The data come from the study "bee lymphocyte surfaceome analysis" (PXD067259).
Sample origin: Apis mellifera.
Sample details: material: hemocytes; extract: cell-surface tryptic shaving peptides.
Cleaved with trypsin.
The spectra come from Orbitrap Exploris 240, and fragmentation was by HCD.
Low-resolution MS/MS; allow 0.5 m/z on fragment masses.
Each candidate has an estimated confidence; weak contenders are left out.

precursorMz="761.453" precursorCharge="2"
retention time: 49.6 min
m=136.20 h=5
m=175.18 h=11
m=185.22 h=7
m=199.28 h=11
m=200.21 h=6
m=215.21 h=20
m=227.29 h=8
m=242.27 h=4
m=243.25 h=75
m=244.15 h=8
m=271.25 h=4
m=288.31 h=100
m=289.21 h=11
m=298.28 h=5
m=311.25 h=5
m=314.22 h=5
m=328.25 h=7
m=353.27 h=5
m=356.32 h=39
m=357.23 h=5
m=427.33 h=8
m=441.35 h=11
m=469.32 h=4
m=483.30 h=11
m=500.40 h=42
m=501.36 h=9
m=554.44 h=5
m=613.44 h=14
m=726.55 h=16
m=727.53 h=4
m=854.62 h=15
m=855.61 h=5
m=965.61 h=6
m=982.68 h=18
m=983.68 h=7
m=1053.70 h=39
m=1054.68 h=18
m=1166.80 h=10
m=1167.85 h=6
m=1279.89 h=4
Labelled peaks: y1 +R 175.18 | y2 +I 288.31 | y4 +PD 500.40 | y5 +I 613.44 | y6 +L 726.55 | y7 +Q 854.62 | y8 +Q 982.68 | y9 +A 1053.70 | y10 +I 1166.80 | y11 +L 1279.89 | b2 +LE 243.25 | b3 +L 356.32 | b4 +I 469.32 | y2-NH3 271.25 | y8-NH3 965.61 | a2 215.21 | a3 328.25 | a4 441.35 | b3 isotope 357.23 | y4 isotope 501.36 | y6 isotope 727.53 | y7 isotope 855.61 | y8 isotope 983.68 | y9 isotope 1054.68 | y10 isotope 1167.85
Peptide call: LELIAQQLIPDIR
Confidence: 0.99
Mods: none
Monoisotopic mass: 1520.8926 Da
Matched intensity: 82%
Bonds covered: 10 of 12
Protein: V-type proton ATPase subunit E (LOC552720, A0A7M7R8S2)
Location: 200-212
Species: Apis mellifera
Order taken from the database: L1-E2, P10-D11